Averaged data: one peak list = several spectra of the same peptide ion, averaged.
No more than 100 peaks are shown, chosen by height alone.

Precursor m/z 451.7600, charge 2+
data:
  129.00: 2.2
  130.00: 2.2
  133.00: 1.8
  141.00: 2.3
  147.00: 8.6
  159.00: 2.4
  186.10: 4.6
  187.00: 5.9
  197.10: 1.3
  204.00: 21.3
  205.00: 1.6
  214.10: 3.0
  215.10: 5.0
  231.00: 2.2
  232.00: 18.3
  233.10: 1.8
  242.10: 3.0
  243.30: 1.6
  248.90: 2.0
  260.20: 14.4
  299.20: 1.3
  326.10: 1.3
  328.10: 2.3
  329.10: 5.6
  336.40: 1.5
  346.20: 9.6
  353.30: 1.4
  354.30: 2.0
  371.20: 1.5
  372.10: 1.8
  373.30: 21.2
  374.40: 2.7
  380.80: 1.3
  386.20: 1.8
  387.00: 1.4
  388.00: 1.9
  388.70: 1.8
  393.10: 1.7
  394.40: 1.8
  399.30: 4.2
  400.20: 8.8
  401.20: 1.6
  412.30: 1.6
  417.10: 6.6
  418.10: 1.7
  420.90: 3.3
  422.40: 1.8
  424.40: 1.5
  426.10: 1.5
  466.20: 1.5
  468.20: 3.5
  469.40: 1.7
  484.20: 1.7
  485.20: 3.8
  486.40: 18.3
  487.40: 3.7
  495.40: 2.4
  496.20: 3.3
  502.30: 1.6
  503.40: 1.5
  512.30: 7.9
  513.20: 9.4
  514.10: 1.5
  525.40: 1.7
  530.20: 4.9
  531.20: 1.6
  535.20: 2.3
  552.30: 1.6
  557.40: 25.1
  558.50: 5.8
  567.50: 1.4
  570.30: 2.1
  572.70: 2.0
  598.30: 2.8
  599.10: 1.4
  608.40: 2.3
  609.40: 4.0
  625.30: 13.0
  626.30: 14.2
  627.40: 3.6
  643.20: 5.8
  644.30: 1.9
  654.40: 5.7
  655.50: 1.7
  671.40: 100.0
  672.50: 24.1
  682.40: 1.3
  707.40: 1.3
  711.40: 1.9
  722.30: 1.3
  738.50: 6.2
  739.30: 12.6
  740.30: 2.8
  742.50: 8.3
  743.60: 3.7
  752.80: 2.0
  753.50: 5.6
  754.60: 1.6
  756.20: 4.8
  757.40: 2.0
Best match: C[Carbamidomethyl]ANALLLK
Match confidence: confident
Mods: carbamidomethylation on C1
Elemental formula: C39H71N11O11S
Calculated mass: 901.5055 Da
Bonds covered: 7 of 7
Protein: Enolase 1-1 (eno101, P40370)
Residues: 338-345
Matched peaks: 147.00 (y1); 204.00 (a2); 214.10 (b2-H2O); 232.00 (b2); 260.20 (y2); 328.10 (b3-H2O); 329.10 (b3-NH3); 346.20 (b3); 373.30 (y3); 374.40 (y3 13C); 400.20 (b4-NH3); 401.20 (b4-NH3 13C); 417.10 (b4); 418.10 (b4 13C); 486.40 (y4); 487.40 (y4 13C); 512.30 (b5-H2O); 513.20 (b5-NH3); 514.10 (b5-NH3 13C); 530.20 (b5); 531.20 (b5 13C); 557.40 (y5); 558.50 (y5 13C); 625.30 (b6-H2O); 626.30 (b6-NH3); 627.40 (b6-NH3 13C); 654.40 (y6-NH3); 655.50 (y6-NH3 13C); 671.40 (y6); 672.50 (y6 13C); 739.30 (b7-NH3); 740.30 (b7-NH3 13C); 742.50 (y7); 743.60 (y7 13C)

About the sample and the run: The sample under study is from Schizosaccharomyces pombe. These are CID spectra. Fragments were measured at unit resolution, so match them within 0.5 m/z.